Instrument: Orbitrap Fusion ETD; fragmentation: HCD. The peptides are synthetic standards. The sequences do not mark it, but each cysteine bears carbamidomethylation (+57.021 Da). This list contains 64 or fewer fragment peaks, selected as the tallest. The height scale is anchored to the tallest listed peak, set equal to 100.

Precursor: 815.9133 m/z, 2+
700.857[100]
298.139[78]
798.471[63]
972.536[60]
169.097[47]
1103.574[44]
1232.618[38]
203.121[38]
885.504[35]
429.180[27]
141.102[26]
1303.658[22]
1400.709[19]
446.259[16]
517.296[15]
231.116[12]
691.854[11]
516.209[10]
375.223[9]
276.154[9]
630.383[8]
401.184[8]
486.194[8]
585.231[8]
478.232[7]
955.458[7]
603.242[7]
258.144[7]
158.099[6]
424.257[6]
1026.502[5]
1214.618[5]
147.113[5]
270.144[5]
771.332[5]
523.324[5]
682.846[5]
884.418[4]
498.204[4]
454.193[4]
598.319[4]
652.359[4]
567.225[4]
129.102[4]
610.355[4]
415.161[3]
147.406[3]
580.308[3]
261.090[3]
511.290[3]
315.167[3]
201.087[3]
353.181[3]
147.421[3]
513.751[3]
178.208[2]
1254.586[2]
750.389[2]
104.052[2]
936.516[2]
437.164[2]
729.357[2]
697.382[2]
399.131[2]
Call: MVPAEMSSPALAAVEK (prob. 0.99)
Elemental formula: C70H119N17O23S2; Error: +0.9 ppm; Explained intensity: 85%; Stretches of unproven order: P9-A10
Identified fragments:
104.052,immonium M
129.102,y1-H2O
141.102,internal PA-CO
147.113,y1
169.097,internal PA
201.087,internal AE
203.121,a2
231.116,b2
258.144,y2-H2O
261.090,internal EM
276.154,y2
298.139,internal PAE
375.223,y3
424.257,internal PALAA
429.180,internal PAEM
446.259,y4
516.209,internal PAEMS
517.296,y5
523.324,internal PALAAV
603.242,internal PAEMSS
630.383,y6
691.854,y14-H2O 2+
700.857,y14 2+
750.389,y15 2+
798.471,y8
885.504,y9
972.536,y10
1103.574,y11
1214.618,y12-H2O
1232.618,y12
1303.658,y13
1400.709,y14